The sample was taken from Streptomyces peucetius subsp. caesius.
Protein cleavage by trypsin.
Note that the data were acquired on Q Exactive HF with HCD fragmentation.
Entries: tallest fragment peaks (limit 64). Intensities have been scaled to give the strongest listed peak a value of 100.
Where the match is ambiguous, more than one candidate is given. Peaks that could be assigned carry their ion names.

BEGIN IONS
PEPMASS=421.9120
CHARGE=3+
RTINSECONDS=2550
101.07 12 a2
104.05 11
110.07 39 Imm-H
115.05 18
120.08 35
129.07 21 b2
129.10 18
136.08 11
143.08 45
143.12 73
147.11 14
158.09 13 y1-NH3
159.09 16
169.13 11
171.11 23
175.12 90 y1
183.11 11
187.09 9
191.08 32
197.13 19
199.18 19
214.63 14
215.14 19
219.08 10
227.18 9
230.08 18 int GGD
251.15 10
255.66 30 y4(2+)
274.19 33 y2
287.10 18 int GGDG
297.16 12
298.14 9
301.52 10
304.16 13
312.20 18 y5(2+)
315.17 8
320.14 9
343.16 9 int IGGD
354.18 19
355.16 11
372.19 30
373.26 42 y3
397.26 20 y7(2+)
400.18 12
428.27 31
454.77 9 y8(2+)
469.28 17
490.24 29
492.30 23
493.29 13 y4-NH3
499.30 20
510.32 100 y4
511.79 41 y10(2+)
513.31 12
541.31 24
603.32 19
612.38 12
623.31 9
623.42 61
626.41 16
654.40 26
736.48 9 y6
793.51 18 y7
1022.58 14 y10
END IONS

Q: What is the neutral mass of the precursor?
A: Result 1262.714 Da; calc: (m/z − 1.00728) × 3.

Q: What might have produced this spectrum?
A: AGIGGDGLLHVVR, very strong

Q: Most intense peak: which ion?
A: The peak at m/z 510.32 is y4: the last 4 residues (HVVR), charge 1+.

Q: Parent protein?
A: Diaminopimelate epimerase (dapF, A0ABY6IFA7), residues 49 to 61.

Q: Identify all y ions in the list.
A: y1, y2, y3, y4, y5, y6, y7, y8 and y10.